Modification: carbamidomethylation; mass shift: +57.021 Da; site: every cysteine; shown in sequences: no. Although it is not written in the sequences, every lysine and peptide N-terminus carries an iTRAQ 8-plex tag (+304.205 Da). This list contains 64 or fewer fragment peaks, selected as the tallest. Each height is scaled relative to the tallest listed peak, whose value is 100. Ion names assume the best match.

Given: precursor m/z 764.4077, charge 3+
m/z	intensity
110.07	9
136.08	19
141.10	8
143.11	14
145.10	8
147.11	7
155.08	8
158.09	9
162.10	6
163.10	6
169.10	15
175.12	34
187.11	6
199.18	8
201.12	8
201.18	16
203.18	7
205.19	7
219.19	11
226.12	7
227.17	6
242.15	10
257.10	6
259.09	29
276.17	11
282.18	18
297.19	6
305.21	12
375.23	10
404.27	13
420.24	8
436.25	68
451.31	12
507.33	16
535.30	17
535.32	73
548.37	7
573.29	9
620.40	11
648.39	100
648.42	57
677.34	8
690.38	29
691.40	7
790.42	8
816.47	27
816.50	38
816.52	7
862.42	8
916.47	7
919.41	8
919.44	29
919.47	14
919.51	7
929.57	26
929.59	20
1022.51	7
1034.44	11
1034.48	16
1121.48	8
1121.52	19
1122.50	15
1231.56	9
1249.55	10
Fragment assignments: 175.12 y1 +R, 276.17 y2 +T, 375.23 y3 +V, 690.38 y6 +SVE, 862.42 y8 +GD, 919.44 y9 +G, 1034.48 y10 +D, 1121.52 y11 +S, 1249.55 y12 +Q, 436.25 b1 +M, 535.32 b2 +V, 816.50 b5 +IPA, 929.57 b6 +L, 158.09 y1-NH3, 1231.56 y12-H2O, 507.33 a2, 620.40 a3, 282.18 internal IPA, 305.21 whole tag
Match: MVIPALIQSDGGDSVEVTR
Estimated confidence: 99%
Modifications: only the fixed ones
Share of listed intensity explained: 42%
Source protein: HEAT repeat-containing protein 1 (HEATR1, A0ABI7XI41)
Residues: 1352-1370
Precursor neutral mass: 2290.201 Da

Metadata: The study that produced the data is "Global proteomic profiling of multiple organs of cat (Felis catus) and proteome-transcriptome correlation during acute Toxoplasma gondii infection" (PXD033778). The sample comes from Felis catus. Experimental condition: time: 7 days post-infection. The sample was digested using trypsin. These spectra were measured on TripleTOF 5600.